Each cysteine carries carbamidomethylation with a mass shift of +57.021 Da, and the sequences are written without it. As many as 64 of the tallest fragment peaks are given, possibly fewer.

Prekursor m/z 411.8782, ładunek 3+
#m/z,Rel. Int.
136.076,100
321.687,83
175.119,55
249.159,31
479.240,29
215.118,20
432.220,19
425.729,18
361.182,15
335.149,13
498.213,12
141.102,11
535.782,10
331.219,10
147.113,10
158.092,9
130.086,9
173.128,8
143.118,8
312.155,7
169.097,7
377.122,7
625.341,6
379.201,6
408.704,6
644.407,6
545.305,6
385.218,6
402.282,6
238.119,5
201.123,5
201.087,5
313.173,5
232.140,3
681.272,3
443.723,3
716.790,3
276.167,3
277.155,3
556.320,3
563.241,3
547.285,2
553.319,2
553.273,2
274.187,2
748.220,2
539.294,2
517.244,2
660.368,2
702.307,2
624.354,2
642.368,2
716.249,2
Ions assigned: 136.076 [Imm-Y] | 158.092 [y1-NH3] | 175.119 [y1] | 201.087 [AE internal] | 249.159 [a2] | 277.155 [b2] | 312.155 [DPV internal] | 313.173 [y5-NH3 2+] | 321.687 [y5 2+] | 331.219 [y2] | 379.201 [y6 2+] | 443.723 [y7 2+] | 479.240 [y8 2+] | 535.782 [y9 2+] | 625.341 [y5-NH3] | 642.368 [y5]
Candidate: YLAEDPVN[Deamidated]RR
P(correct): 0.98
Calculated monoisotopic mass: 1232.6150 Da
Precursor error: -1.8 ppm
Backbone bonds with an ion: 7 of 9
Residues the ladder does not order: P6-N8

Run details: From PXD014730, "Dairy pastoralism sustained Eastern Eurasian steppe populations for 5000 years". Ancient dental calculus from individuals at archaeological sites in the Eastern Eurasian steppe was analysed by shotgun proteomics to detect dietary milk proteins. The aim was to date the onset of ruminant and horse dairying across about 5000 years. Recorded for this sample: organism: Homo sapiens (ancient); material: dental calculus; extract: demineralized, SP3 protein extraction. The digestion used trypsin. The data come from Q Exactive.